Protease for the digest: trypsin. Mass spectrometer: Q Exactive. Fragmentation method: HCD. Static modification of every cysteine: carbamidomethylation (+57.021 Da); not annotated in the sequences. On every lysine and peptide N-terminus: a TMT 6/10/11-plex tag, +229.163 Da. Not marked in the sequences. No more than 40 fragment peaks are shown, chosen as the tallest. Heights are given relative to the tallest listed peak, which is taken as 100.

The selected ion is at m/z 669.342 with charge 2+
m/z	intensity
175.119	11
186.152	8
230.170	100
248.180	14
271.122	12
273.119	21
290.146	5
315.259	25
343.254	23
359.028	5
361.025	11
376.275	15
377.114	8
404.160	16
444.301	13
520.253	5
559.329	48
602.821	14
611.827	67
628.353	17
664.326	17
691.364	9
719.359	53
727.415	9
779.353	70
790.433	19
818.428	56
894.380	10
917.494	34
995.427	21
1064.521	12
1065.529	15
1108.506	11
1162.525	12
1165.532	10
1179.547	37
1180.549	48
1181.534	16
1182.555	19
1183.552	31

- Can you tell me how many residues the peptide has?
  Number of residues: 9.

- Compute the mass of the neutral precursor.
  1336.669 Da, calculated as (m/z − 1.00728) × 2.

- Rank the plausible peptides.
  LTDCVVMRD, 0.99

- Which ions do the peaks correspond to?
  [(290.146, "y2+"), (520.253, "y4+"), (779.353, "y6+"), (894.380, "y7+"), (995.427, "y8+"), (343.254, "b1+"), (444.301, "b2+"), (559.329, "b3+"), (719.359, "b4+"), (818.428, "b5+"), (917.494, "b6+"), (602.821, "b8++"), (273.119, "y2-NH3+"), (404.160, "y3-NH3+"), (315.259, "a1+"), (691.364, "a4+"), (790.433, "a5+"), (377.114, "internal-TDC"), (230.170, "whole tag")]

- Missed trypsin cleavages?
  Total missed: 1 (after R8).

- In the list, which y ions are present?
  y2, y4, y6, y7 and y8.

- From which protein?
  Heterogeneous nuclear ribonucleoprotein A1 (HNRNPA1, P09651), residues 40 to 48; number of other genes with the same peptide: 4.